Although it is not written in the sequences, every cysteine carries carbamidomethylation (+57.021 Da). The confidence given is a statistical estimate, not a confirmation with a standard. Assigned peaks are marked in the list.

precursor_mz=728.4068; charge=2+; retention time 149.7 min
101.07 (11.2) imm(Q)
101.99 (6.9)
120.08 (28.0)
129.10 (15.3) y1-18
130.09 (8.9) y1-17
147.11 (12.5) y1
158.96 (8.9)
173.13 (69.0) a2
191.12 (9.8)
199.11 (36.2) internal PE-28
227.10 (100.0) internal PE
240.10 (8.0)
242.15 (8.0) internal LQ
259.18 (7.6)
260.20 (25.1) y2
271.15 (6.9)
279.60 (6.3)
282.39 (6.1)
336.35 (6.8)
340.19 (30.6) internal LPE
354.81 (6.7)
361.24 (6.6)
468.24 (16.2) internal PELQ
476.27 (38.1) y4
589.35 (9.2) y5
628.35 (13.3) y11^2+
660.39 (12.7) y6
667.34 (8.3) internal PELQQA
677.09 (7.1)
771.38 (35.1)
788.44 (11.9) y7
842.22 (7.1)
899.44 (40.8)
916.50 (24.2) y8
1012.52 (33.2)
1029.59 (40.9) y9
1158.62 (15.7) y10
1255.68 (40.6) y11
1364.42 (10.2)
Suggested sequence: SLPELQQALSELK, probability 99%
PTMs: none; Molecular formula: C64H110N16O22; Mass error: +0.7 ppm

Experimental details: The biological source of the sample is Mus musculus. Recorded for this sample: material: whole brain lysate immunoprecipitate; treatment: anti-Gαo IP, GTPγS; dose: 100 µM nucleotide; extract: gel plug in-gel tryptic digest. Protein cleavage by trypsin. Acquisition details: instrument Q Exactive Plus, fragmentation HCD.